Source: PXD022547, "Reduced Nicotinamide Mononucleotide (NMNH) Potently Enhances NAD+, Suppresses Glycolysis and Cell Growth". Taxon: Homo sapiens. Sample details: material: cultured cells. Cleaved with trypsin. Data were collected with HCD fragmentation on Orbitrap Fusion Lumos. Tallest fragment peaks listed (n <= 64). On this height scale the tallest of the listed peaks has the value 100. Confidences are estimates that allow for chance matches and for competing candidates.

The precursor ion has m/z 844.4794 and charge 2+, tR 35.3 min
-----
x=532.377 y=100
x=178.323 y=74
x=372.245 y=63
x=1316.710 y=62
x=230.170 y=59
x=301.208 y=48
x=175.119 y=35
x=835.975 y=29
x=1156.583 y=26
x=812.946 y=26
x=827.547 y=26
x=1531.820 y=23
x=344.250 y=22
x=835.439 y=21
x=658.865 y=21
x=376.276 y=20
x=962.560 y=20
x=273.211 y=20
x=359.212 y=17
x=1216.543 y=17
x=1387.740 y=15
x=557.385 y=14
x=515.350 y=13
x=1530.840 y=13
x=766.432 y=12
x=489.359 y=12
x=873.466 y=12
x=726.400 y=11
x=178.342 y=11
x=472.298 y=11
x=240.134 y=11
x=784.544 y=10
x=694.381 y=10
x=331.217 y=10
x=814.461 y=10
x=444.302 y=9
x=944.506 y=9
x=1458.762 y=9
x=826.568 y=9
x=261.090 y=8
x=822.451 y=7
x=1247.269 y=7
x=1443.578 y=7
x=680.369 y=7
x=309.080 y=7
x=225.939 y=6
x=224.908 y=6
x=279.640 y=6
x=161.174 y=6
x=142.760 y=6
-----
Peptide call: [TMT6plex]-AAPGAEFAPN[Deamidated]K[TMT6plex]R [99%]
Formula: C70[13C]8H124N18[15N]2O21
Calculated mass: 1686.9459 Da
Precursor mass error: -1.0 ppm
Bond coverage: 7 of 11
Source protein: Non-POU domain-containing octamer-binding protein (NONO, Q15233)
Protein's organism: Homo sapiens
Peak labels: 175.12 is y1 | 532.38 is y2 | 962.56 is y6 | 1316.71 is y10 | 658.87 is y10 2+ | 1387.74 is y11 | 694.38 is y11 2+ | 301.21 is b1 | 372.25 is b2 | 726.40 is b6 | 873.47 is b7 | 944.51 is b8 | 1156.58 is b10 | 515.35 is y2-NH3 | 273.21 is a1 | 344.25 is a2 | 835.98 is prec-NH3 2+ | 230.17 is intact tag